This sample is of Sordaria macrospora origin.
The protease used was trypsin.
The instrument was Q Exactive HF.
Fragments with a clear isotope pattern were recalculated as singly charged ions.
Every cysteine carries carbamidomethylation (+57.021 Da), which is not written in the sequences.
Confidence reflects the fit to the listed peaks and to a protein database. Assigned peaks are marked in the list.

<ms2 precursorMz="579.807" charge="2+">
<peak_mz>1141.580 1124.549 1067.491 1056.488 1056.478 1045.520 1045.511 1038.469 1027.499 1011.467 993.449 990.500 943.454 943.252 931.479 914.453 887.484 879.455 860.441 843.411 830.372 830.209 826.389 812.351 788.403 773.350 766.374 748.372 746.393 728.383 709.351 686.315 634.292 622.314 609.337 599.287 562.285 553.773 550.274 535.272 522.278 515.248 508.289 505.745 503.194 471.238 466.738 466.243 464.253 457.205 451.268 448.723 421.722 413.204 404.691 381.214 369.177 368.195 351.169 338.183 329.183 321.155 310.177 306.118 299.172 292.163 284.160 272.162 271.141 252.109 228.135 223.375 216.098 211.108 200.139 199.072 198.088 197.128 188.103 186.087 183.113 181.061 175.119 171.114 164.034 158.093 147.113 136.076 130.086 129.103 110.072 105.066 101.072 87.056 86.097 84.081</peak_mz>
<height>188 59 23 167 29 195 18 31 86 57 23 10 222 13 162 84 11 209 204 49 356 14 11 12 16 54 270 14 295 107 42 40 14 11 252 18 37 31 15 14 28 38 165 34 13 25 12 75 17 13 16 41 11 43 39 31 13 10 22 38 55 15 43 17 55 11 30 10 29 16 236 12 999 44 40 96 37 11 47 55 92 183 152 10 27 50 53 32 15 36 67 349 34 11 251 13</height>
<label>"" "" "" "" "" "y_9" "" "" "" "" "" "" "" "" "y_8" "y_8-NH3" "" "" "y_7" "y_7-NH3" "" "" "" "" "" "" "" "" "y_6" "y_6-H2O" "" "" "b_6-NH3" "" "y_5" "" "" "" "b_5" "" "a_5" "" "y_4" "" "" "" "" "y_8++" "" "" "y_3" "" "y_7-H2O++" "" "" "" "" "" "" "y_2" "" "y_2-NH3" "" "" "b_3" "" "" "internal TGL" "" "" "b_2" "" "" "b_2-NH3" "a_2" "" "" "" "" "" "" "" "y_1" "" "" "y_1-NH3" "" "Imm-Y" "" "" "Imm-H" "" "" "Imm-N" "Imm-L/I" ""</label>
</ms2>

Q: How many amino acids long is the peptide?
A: Length: 10 residues.

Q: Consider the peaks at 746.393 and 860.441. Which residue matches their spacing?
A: A gap of 114.048 fits asparagine (N), residue mass 114.043.

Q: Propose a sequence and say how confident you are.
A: {"LNANHTGLYR": "99%"}